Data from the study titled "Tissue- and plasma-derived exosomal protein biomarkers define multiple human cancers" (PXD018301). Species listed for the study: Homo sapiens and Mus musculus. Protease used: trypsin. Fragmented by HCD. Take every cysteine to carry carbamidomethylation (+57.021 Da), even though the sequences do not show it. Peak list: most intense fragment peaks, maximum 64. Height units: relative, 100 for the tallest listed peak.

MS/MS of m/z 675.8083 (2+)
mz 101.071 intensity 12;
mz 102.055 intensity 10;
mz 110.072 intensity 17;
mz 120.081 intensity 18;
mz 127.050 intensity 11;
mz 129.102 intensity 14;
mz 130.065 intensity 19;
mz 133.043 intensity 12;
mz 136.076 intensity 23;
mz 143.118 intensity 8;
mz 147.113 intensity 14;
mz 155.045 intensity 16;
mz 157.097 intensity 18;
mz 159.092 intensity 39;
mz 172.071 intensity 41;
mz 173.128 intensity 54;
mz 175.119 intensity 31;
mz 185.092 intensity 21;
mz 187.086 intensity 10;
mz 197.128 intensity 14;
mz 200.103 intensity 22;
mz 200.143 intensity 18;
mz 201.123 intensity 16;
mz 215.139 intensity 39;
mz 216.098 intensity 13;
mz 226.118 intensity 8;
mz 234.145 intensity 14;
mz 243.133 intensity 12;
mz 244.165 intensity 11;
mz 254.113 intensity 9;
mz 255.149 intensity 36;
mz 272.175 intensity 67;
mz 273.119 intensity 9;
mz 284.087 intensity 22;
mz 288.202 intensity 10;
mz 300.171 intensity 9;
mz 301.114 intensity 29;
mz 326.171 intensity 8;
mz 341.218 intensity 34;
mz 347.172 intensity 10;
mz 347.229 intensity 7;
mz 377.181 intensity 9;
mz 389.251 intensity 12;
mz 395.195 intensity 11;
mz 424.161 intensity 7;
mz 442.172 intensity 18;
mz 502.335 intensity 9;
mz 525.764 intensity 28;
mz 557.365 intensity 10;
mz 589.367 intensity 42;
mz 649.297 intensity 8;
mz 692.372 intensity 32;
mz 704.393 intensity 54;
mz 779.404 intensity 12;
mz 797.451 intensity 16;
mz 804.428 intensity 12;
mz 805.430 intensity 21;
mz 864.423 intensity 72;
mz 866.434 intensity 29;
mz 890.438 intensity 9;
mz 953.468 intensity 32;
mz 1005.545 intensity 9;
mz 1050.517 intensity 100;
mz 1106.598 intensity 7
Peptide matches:
1) GNEWCN[+0.9840]SLTIR (prob. 99%)
PTMs: deamidation on N6 | Elemental formula: C56H87N17O20S | Calculated mass: 1349.6034 Da | Precursor error: -1.0 ppm | Bond coverage: 9 of 10 | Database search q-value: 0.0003
Ion assignments: 102.055 is E immonium | 133.043 is C(cam) immonium | 155.045 is b2-NH3 | 159.092 is W immonium | 172.071 is b2 | 175.119 is y1 | 273.119 is a3 | 284.087 is b3-NH3 | 288.202 is y2 | 301.114 is b3 | 389.251 is y3 | 502.335 is y4 | 589.367 is y5 | 704.393 is y6 | 864.423 is y7